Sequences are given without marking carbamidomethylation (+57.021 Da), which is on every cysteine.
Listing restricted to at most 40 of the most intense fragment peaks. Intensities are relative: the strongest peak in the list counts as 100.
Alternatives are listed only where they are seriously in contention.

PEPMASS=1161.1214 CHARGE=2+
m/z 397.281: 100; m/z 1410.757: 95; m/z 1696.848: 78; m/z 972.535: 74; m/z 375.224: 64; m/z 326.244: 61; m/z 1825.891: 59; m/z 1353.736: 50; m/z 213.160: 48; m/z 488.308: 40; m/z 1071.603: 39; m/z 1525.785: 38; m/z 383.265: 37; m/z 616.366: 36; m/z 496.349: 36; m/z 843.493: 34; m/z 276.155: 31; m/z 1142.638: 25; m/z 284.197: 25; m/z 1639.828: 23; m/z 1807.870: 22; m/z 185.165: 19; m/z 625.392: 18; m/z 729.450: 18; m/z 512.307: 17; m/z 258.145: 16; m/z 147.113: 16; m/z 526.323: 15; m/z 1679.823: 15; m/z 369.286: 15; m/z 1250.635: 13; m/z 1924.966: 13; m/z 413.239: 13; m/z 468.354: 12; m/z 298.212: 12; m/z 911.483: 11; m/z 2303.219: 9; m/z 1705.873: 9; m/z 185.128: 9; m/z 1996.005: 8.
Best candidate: VILAVEGNDGPNAVENLQIVEK
P(correct): 99%
Modified residues: none
Formula: C101H169N27O35
Theoretical neutral mass: 2320.2274 Da
Precursor mass error: +0.3 ppm
Intensity explained: 94%
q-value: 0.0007
Precursor neutral mass: 2320.228 Da
Stretches of unproven order: V1-I2, P11-N12
Labelled peaks:
- b4, 397.281
- y13, 1410.757
- y16, 1696.848
- y8, 972.535
- y3, 375.224
- b3, 326.244
- y17, 1825.891
- y12, 1353.736
- b2, 213.160
- y4, 488.308
- y9, 1071.603
- y14, 1525.785
- y5, 616.366
- b5, 496.349
- y7, 843.493
- y2, 276.155
- y10, 1142.638
- int(LAV), 284.197
- y15, 1639.828
- y17-H2O, 1807.870
- a2, 185.165
- b6, 625.392
- y6, 729.450
- y2-H2O, 258.145
- y1, 147.113
- y16-NH3, 1679.823
- a4, 369.286
- b13, 1250.635
- y18, 1924.966
- int(LAVE), 413.239
- a5, 468.354
- int(ILA), 298.212
- b9, 911.483
- b17, 1705.873
- int(LA), 185.128
- y19, 1996.005

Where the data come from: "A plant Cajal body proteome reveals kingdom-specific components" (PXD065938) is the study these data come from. organism=Nicotiana benthamiana. Conditions of this sample: material: leaf nuclear fractions and isolated Cajal bodies; extract: fluorescence-activated sorted nuclei and particles, crosslink reversed; method: label-free, Orbitrap Exploris 480, top20 HCD; pooled peak list. The peptides come from proteins digested with trypsin. Fragment m/z values are singly charged equivalents where a charge could be assigned, and as recorded otherwise.